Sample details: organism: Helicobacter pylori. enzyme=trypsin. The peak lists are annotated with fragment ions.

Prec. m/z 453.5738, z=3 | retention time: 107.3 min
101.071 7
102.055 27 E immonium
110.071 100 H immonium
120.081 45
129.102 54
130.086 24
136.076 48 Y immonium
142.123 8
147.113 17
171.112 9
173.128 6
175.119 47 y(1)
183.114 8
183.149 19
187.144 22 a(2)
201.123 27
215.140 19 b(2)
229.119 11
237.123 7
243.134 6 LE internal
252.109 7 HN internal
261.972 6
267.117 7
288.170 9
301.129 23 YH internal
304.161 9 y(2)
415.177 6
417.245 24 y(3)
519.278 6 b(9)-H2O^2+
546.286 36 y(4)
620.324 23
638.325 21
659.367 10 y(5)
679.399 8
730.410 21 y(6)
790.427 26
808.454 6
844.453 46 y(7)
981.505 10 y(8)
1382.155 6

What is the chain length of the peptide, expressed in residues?
Number of residues: 11.

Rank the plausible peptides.
- ITYHNALEIER (0.99)

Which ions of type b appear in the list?
b2.

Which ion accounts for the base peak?
m/z 110.071 is due to H immonium, that is, the immonium ion of histidine.

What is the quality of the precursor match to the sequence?
The theoretical value, m/z 453.5736, yields a relative error of +0.4 ppm.

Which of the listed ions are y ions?
y1, y2, y3, y4, y5, y6, y7 and y8.